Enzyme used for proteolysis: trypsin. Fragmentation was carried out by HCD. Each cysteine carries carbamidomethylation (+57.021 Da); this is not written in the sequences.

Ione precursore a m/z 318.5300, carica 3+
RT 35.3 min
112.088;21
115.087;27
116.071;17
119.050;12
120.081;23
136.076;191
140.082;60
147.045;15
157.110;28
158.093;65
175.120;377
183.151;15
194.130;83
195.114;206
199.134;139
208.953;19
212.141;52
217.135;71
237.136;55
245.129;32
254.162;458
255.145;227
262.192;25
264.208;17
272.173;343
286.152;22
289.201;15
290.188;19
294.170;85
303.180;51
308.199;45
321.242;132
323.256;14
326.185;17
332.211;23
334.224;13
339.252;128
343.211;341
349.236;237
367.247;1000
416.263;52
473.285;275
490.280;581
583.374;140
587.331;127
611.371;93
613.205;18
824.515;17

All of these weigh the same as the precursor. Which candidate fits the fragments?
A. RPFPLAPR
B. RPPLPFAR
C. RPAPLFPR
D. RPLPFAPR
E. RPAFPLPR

Answer: D
Number of matched b and y ions: 5 for A, 3 for B, 3 for C, 9 for D and 3 for E.

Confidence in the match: very high
Fragment assignments: 175.120 y1, 272.173 y2, 343.211 y3, 490.280 y4, 587.331 y5, 294.170 y5^2+, 254.162 b2, 367.247 b3, 611.371 b5, 157.110 y1-H2O, 158.093 y1-NH3, 255.145 y2-NH3, 326.185 y3-NH3, 237.136 b2-NH3, 349.236 b3-H2O, 339.252 a3, 583.374 a5, 217.135 int. PF-CO, 245.129 int. PF, 308.199 int. PLP, 112.088 Imm-R-NH3, 120.081 Imm-F